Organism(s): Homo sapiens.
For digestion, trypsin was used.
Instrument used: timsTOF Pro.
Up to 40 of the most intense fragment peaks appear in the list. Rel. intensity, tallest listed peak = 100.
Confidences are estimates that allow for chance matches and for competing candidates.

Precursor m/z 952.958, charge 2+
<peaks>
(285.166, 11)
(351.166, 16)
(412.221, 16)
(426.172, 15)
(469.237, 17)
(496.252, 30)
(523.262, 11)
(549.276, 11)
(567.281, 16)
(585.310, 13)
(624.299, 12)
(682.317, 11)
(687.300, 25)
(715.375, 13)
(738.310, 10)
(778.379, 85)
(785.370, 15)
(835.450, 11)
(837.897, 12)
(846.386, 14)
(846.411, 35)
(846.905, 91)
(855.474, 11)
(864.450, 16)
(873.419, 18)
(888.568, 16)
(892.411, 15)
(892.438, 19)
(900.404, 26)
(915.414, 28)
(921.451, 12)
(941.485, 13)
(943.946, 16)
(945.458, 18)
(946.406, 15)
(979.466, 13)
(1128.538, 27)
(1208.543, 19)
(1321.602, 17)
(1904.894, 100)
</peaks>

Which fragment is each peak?
- 523.262: y4
- 624.299: y5 +T
- 778.379: y7 +PG
- 892.411: y8 +N
- 1321.602: y12
- 846.411: y16++
- 412.221: b4
- 785.370: b8
- 900.404: b9 +D
- 837.897: y16-NH3++
- 567.281: b6-NH3
- 943.946: precursor-H2O++
- 1904.894: precursor

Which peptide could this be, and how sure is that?
VNPTTANSDLNPGTTQM(+15.99)K (confidence 99%)